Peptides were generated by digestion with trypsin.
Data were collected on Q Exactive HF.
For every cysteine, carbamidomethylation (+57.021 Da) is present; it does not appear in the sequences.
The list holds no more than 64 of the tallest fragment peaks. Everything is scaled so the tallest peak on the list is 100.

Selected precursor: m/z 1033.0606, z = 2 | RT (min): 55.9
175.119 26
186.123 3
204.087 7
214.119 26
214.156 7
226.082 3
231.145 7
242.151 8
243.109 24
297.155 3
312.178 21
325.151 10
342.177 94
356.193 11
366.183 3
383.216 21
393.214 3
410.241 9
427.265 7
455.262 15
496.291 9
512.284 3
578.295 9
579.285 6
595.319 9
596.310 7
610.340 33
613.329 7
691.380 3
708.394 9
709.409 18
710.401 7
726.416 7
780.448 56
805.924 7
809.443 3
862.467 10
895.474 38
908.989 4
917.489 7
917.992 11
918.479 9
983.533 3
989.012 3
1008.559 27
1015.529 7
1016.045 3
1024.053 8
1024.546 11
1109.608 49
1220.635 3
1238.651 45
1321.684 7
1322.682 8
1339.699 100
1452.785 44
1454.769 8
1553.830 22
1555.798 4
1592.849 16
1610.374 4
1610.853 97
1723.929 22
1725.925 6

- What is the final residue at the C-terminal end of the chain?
  R, arginine.

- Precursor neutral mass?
  The value is 2064.107 Da, the product of (m/z − 1.00728) and 2.

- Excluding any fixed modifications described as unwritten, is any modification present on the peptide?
  Modifications to report: none.

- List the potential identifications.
  VNQIGTLTETLDAVNLAHR (near certain, 99%)

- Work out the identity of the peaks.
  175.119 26 y1
186.123 3 a2
204.087 7 ?
214.119 26 b2
214.156 7 int. QI-CO
226.082 3 ?
231.145 7 ?
242.151 8 int. QI
243.109 24 int. NQ
297.155 3 ?
312.178 21 y2
325.151 10 b3-NH3
342.177 94 b3
356.193 11 int. NQI
366.183 3 ?
383.216 21 y3
393.214 3 ?
410.241 9 ?
427.265 7 a4
455.262 15 b4
496.291 9 ?
512.284 3 b5
578.295 9 ?
579.285 6 ?
595.319 9 b6-H2O
596.310 7 b6-NH3
610.340 33 y5
613.329 7 b6
691.380 3 ?
708.394 9 ?
709.409 18 y6
710.401 7 ?
726.416 7 b7
780.448 56 y7
805.924 7 y15²⁺
809.443 3 ?
862.467 10 y16²⁺
895.474 38 y8
908.989 4 ?
917.489 7 y17-H2O²⁺
917.992 11 y17-NH3²⁺
918.479 9 ?
983.533 3 ?
989.012 3 ?
1008.559 27 y9
1015.529 7 ?
1016.045 3 ?
1024.053 8 prec-H2O²⁺
1024.546 11 prec-NH3²⁺
1109.608 49 y10
1220.635 3 y11-H2O
1238.651 45 y11
1321.684 7 y12-H2O
1322.682 8 y12-NH3
1339.699 100 y12
1452.785 44 y13
1454.769 8 ?
1553.830 22 y14
1555.798 4 ?
1592.849 16 y15-H2O
1610.374 4 ?
1610.853 97 y15
1723.929 22 y16
1725.925 6 ?